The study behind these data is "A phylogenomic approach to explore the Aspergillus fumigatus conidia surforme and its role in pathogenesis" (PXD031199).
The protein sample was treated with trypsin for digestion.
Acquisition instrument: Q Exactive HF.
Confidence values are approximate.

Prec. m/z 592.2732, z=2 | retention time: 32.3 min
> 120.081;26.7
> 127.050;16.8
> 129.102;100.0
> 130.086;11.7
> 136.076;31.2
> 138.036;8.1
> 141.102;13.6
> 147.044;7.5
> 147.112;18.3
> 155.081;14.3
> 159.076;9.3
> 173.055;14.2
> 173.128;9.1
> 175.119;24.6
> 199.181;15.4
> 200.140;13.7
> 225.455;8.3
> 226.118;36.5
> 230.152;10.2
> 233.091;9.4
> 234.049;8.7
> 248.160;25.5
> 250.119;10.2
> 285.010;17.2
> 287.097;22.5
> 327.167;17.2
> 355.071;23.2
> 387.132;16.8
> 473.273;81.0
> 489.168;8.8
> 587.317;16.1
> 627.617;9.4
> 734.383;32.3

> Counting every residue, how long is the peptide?
A total of 10 residues.

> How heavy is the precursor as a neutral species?
(m/z − 1.00728) × 2 = 1182.532 Da.

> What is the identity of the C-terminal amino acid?
Lysine, K.

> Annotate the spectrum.
147.11: y1 +K; 248.16: y2 +T; 473.27: y4 +PQ; 587.32: y5 +N; 734.38: y6 +F; 173.06: b2 +GD; 287.10: b3 +N; 129.10: y1-H2O; 130.09: y1-NH3; 230.15: y2-H2O; 226.12: int(PQ); 327.17: int(PQT); 120.08: imm F; 136.08: imm Y

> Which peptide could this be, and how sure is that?
GDNYFNPQTK, confident, 99%

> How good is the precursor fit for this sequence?
A theoretical m/z of 592.2726 puts the error at +1.1 ppm.